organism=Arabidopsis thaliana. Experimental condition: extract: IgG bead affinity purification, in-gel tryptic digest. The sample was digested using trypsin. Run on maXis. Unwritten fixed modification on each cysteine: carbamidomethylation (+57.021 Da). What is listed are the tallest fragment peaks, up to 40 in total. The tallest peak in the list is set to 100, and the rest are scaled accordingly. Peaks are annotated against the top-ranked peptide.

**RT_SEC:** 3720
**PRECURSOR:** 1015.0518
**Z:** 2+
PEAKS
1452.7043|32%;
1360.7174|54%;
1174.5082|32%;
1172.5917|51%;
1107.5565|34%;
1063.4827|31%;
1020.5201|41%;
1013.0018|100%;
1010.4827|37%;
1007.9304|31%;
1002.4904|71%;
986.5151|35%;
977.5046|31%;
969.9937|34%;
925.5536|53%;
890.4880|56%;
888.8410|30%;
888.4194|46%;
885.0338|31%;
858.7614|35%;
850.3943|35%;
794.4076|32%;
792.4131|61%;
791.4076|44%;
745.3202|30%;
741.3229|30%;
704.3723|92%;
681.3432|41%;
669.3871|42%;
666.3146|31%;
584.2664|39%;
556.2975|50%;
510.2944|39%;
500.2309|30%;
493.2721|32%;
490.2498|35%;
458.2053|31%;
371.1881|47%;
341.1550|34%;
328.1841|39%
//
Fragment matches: y6 704.3723, y7 791.4076, y8 890.4880, y9 977.5046, y13 1360.7174, b5 556.2975, b6 669.3871, internal IDV 328.1841
Matches:
* DLIDVIGVVQSVSPTMSIR	90%
Molecular formula: C88H153N23O29S; Theoretical neutral mass: 2028.0925 Da; Share of listed intensity explained: 24%